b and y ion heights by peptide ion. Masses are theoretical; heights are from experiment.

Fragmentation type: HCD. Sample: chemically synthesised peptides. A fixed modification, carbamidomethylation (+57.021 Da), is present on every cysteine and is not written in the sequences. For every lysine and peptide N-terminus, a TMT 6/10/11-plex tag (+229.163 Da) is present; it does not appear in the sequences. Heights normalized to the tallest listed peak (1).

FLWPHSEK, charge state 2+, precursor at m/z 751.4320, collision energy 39
365.2083[0.04] y4++
376.2757[0.21] y1
377.2386[1.00] b1
490.3227[0.51] b2
505.3183[0.11] y2
592.3503[0.30] y3
676.4020[0.10] b3
729.4092[0.12] y4
826.4620[0.18] y5
1012.5413[0.01] y6

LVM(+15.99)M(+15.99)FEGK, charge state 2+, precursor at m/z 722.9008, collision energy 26
343.2543[1.00] b1
376.2757[0.25] y1
433.2972[1.00] y2
442.3227[1.00] b2
562.3398[0.25] y3
709.4082[0.25] y4
1003.4790[0.25] y6
1012.5045[0.25] b6
1102.5474[0.25] y7

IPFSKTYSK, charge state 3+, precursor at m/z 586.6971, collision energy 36
343.2543[0.32] b1
376.2757[0.05] y1
463.3078[0.03] y2
516.3363[0.01] b5++
542.8420[0.02] y5++
586.3580[0.05] y6++
587.3754[1.00] b3
626.3711[0.03] y3
659.8922[0.04] y7++
708.4186[0.63] y8++
727.4188[0.04] y4

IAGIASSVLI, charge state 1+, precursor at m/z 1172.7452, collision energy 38
245.1860[0.02] y2
343.2543[0.57] b1
414.2914[0.43] b2
471.3128[1.00] b3
584.3969[0.60] b4
655.4340[0.41] b5
742.4661[0.28] b6
829.4981[0.28] b7
928.5665[0.09] b8
1041.6505[0.04] b9

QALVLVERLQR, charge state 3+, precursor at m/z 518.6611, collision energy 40
175.1190[0.57] y1
286.6850[0.18] y4++
303.1775[0.08] y2
351.2063[0.03] y5++
358.2288[0.33] b1
400.7405[0.05] y6++
416.2616[0.21] y3
429.2659[0.81] b2
457.2825[0.06] y7++
506.8167[0.04] y8++
542.3500[1.00] b3
563.3588[0.08] y9++
569.8609[0.12] b8++
572.3627[0.06] y4
598.8773[0.19] y10++
626.4030[0.03] b9++
641.4184[0.75] b4
690.4323[0.13] b10++
701.4053[0.06] y5
754.5024[0.27] b5
800.4737[0.06] y6
913.5578[0.08] y7
982.6135[0.05] b7
1012.6262[0.04] y8
1125.7102[0.02] y9
1196.7473[0.06] y10

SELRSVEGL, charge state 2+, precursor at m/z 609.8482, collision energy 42
132.1019[0.41] y1
189.1234[0.44] y2
317.2022[0.24] b1
318.1660[0.05] y3
358.2186[0.64] b4++
401.7346[0.25] b5++
446.2448[1.00] b2
515.7902[0.56] b7++
544.3009[0.32] b8++
559.3289[0.56] b3
660.3675[0.36] y6
715.4300[0.03] b4
773.4516[0.68] y7
902.4942[0.12] y8